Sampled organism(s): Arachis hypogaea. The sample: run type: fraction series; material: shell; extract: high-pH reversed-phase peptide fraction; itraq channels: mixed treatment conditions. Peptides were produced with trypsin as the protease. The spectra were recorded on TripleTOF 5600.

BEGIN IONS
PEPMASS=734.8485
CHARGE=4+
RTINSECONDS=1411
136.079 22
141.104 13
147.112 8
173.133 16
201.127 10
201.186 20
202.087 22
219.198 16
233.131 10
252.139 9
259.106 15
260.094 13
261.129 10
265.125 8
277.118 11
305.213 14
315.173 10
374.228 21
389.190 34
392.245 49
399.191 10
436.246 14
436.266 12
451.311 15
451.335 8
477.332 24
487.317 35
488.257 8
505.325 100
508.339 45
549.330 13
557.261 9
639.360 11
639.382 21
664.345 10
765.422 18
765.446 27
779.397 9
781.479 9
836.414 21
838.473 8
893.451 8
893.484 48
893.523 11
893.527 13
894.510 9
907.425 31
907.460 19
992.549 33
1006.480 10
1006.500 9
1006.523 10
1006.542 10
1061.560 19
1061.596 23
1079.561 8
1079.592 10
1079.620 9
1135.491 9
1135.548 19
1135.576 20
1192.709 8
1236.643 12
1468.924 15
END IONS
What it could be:
1. [iTRAQ8plex]-MLN[Deamidated]DGAVEYEDGTPATEAQMGK[iTRAQ8plex] (0.95)
PTMs: an iTRAQ 8-plex tag on the N-terminus, deamidation on N3 and an iTRAQ 8-plex tag on K22
Chemical formula: C110[13C]14H198N30[15N]2O45S2
Backbone bonds with an ion: 12 of 21
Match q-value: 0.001
Precursor neutral mass: 2935.365 Da
Assigned peaks:
ion	m/z
tag ion	305.213
b1	436.246
y1	451.311
y2	508.339
b2	549.330
y3	639.382
b4	779.397
b5	836.414
y5	838.473
b6	907.460
y16-H2O^2	1006.480
b7	1006.523
b8	1135.548
y9	1236.643